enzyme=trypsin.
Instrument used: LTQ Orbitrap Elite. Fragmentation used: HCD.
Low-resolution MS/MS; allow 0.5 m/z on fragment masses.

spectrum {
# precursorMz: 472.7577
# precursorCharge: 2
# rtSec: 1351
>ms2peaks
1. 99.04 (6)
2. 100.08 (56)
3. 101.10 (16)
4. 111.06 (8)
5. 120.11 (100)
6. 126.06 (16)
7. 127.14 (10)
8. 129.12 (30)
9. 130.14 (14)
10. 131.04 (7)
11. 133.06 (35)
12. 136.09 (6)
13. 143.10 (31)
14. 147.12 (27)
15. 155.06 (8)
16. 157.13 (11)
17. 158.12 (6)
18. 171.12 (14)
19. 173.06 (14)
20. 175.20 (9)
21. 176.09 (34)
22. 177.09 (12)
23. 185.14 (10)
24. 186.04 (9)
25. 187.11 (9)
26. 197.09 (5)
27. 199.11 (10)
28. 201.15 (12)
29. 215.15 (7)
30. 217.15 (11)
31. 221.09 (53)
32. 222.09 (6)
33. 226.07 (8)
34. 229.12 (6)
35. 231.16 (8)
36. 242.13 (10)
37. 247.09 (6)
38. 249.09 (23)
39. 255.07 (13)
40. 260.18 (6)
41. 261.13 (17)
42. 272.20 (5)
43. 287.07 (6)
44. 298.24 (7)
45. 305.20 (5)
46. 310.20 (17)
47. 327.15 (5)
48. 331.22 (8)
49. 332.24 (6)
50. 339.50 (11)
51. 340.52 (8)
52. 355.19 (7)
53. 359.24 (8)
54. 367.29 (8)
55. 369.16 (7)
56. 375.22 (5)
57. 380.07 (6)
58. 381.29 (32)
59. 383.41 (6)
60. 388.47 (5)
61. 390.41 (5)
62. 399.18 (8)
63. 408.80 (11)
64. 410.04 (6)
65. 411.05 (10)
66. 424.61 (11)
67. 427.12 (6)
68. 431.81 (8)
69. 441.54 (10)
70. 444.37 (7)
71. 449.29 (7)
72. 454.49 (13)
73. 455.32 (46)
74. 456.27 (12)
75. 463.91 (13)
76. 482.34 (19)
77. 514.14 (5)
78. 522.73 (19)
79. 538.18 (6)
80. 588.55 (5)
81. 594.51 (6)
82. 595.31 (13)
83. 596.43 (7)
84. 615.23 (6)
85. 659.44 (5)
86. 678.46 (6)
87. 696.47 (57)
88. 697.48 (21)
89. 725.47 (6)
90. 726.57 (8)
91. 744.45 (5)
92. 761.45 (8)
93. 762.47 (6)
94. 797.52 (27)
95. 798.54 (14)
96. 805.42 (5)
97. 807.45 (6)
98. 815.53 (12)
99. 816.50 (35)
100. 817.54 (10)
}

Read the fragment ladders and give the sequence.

Taking the precursor at m/z 472.7577 with its charge of 2+, we get a neutral mass of 943.501 Da.

Take water plus a proton (19.018) as the start and read the y series from the C-terminus:
y1 147.12: +128.10 = K/Q
y2 310.20: +163.08 = Y
y3 381.29: +71.09 = A
y4 482.34: +101.05 = T
y5 595.31: +112.97 = L/I
y6 696.47: +101.16 = T
y7 797.52: +101.05 = T
Between the last y ion and the whole peptide (MH+): 146.99 = F

The peptide FTTLTAYK is the match, with a theoretical mass of 943.501 Da. Note that the steps do not separate L from I or K from Q.

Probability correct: 0.99
Marked peaks: 147.12 y1, 310.20 y2, 381.29 y3, 482.34 y4, 595.31 y5, 696.47 y6, 797.52 y7, 249.09 b2, 129.12 y1-18, 678.46 y6-18, 231.16 b2-18, 221.09 a2, 463.91 p-18^2, 136.09 imm Y, 697.48 y6 iso1